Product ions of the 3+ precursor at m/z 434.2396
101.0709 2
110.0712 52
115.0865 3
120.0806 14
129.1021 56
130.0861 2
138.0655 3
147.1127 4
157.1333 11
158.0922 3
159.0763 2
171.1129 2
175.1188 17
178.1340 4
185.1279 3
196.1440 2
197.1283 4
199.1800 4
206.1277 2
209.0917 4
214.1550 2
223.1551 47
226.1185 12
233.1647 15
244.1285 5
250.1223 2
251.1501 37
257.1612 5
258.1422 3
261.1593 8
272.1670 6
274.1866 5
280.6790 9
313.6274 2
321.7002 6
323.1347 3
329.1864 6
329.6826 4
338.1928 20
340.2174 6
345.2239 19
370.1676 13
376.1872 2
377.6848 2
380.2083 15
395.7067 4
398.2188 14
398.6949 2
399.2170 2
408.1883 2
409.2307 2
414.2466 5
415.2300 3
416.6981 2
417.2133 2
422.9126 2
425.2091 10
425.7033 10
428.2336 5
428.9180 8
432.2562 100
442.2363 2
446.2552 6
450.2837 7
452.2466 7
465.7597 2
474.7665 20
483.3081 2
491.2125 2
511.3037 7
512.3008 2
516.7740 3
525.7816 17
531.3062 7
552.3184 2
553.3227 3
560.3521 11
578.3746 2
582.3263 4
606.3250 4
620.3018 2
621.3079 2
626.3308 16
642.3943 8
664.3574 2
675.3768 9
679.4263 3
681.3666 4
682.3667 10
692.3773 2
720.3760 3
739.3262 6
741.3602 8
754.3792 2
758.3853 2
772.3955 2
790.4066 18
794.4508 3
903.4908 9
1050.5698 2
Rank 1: HIFLDDKSAVR
Match probability: 99%
Elemental formula: C58H93N17O17
Precursor error: +2.6 ppm
Protein: Sulfatase-modifying factor enzyme-like domain-containing protein (Amuc_1788, B2UMQ0)
Protein positions: 138-148
Order not shown by the fragments: none
Interpreted peaks:
110.0712  imm H
120.0806  imm F
158.0922  y1-NH3+
159.0763  int(SA)
171.1129  int(AV)
175.1188  y1+
223.1551  a2+
233.1647  int(IF-CO)
244.1285  int(DK)
251.1501  b2+
257.1612  y2-NH3+
261.1593  int(IF)
272.1670  y5-NH3++
274.1866  y2+
280.6790  y5++
329.1864  y6-H2O++
329.6826  y6-NH3++
338.1928  y6++
345.2239  y3+
376.1872  int(FLD)
380.2083  b3-H2O+
395.7067  y7++
398.2188  b3+
414.2466  y4-H2O+
415.2300  y4-NH3+
428.2336  prec-H2O+++
432.2562  y4+
452.2466  y8++
483.3081  a4+
491.2125  int(FLDD)
511.3037  b4+
516.7740  y9-H2O++
525.7816  y9++
560.3521  y5+
582.3263  y10++
626.3308  b5+
675.3768  y6+
741.3602  b6+
772.3955  y7-H2O+
790.4066  y7+
903.4908  y8+
Probable second peptide in the scan: QLLGPDTKFKR/3 at m/z 434.92, with y3+ 450.2837, y4+ 578.3746, y5+ 679.4263, y6+ 794.4508

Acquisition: This one is from Akkermansia muciniphila ATCC BAA-835. Conditions of this sample: strain: MucT (ATCC BAA-835); material: cells; medium: basal medium; treatment: vehicle control; time: 21 h. Proteins were subjected to digestion with trypsin. Instrument used: Orbitrap Exploris 480. Fragmentation used: HCD.